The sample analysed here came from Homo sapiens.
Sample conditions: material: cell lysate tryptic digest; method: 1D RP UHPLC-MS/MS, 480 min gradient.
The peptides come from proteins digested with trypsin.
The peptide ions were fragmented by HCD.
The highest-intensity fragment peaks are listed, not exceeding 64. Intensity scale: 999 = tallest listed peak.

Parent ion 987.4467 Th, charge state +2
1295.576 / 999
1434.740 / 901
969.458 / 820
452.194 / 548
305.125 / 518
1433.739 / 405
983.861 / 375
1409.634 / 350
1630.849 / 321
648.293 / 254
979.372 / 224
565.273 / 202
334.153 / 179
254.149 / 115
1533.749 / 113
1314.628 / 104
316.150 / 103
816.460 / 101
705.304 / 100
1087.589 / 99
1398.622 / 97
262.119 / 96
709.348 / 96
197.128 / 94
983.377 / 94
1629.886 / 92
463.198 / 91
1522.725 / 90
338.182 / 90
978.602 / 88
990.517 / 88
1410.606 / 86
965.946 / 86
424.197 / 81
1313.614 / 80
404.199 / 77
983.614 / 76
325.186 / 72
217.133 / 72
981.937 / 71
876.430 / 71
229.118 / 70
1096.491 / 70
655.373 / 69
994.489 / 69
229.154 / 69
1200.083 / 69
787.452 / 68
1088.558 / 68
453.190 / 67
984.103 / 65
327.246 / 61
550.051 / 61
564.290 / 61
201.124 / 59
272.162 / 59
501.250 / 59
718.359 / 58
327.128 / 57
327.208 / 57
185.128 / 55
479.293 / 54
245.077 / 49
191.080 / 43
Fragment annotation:
m/z 338.182: y2
m/z 501.250: y3
m/z 709.348: y5
m/z 969.458: y7
m/z 1295.576: y10
m/z 648.293: y10^2+
m/z 1409.634: y11
m/z 705.304: y11^2+
m/z 1522.725: y12
m/z 191.080: b1
m/z 305.125: b2
m/z 452.194: b3
m/z 565.273: b4
m/z 424.197: a3
m/z 262.119: internal-NF
m/z 325.186: internal-LNP
m/z 327.128: internal-PND
Suggested sequence: [Carbamyl]-FNFLNPNDPYHAYYR - 99%
Calculated mass: 1972.8856 Da; Mass error: -3.4 ppm; Backbone bonds with an ion: 9 of 14; Protein: Splicing factor 3A subunit 1 (SF3A1, Q15459); Position in protein: 81-95; Organism: Homo sapiens